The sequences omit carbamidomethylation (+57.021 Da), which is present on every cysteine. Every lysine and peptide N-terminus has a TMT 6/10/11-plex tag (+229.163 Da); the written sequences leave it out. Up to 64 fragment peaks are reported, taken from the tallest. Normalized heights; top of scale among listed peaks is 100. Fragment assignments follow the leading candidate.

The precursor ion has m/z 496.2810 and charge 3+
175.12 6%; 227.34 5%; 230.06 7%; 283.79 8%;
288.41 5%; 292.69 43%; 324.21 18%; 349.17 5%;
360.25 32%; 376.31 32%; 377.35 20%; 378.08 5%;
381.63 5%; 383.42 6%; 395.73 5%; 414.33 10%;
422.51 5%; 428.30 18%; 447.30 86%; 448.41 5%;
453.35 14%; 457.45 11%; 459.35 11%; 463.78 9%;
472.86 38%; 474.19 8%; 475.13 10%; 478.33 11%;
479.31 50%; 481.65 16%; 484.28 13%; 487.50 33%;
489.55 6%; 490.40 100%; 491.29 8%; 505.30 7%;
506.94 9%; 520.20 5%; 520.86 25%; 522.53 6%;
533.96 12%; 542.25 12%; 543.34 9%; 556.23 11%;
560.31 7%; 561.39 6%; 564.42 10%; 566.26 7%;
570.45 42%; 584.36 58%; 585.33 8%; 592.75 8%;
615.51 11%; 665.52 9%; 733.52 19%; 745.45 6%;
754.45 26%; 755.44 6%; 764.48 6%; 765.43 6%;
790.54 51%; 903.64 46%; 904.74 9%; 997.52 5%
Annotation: 175.12 [y1], 360.25 [y3], 447.30 [y4], 584.36 [y5], 292.69 [y5^2+], 349.17 [y6^2+], 754.45 [y7], 459.35 [y8^2+], 457.45 [b2], 570.45 [b3], 733.52 [b4], 790.54 [b5], 395.73 [b5^2+], 903.64 [b6], 520.86 [b7^2+], 564.42 [b8^2+], 592.75 [b9^2+], 283.79 [y5-18^2+], 506.94 [y9-18^2+], 490.40 [precursor-18^3+], 448.41 [y4 isotope], 585.33 [y5 isotope], 755.44 [y7 isotope], 904.74 [b6 isotope]
Top candidate: LNLYGIHSGQR
Estimated confidence: secure
Molecular formula: C63[13C]4H108N19[15N]O18 | Monoisotopic mass: 1485.8255 Da | Precursor mass error: -2.9 ppm | Cleavages seen: 9 of 10 | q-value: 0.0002 | Measured neutral mass: 1485.821 Da | Residues the ladder does not order: L1-N2

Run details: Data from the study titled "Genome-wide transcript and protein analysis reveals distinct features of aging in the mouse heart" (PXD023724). Sample from Mus musculus. Enzyme: trypsin. Spectra were acquired by CID fragmentation; the instrument was Orbitrap Fusion. Expect fragment mass errors of up to 0.5 m/z.